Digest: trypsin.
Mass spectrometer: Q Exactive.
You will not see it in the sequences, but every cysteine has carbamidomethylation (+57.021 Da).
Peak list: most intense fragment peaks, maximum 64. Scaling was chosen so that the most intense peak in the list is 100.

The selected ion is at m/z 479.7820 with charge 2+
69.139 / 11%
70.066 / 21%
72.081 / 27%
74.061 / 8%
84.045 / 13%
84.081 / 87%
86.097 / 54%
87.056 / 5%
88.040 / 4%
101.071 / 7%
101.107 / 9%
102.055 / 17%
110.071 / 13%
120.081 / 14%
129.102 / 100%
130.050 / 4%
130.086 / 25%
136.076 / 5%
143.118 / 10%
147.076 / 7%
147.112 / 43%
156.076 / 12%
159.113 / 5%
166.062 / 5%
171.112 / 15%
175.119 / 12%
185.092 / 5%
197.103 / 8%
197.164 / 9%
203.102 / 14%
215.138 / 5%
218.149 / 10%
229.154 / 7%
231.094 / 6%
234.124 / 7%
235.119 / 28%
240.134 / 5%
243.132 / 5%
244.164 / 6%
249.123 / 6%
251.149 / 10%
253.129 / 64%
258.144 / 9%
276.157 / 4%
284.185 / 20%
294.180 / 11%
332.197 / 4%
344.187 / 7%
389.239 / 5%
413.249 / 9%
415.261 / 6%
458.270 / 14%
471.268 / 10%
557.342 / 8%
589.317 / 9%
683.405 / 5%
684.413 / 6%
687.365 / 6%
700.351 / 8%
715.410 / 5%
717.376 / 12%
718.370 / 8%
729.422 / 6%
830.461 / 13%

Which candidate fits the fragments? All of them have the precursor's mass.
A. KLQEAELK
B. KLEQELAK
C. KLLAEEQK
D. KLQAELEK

D, which is KLQAELEK. Matched b and y fragment ions: 5 for A, 4 for B, 3 for C and 7 for D.

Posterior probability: 99%
Matched peaks: 84.045 is E-H2O immonium, 84.081 is K-NH3 immonium, 86.097 is L/I immonium, 101.071 is Q immonium, 101.107 is a1, 102.055 is E immonium, 129.102 is y1-H2O, 130.086 is y1-NH3, 147.112 is y1, 258.144 is y2-H2O, 276.157 is y2, 389.239 is y3, 471.268 is p-NH3++, 589.317 is y5, 683.405 is b6, 700.351 is y6-NH3, 717.376 is y6, 830.461 is y7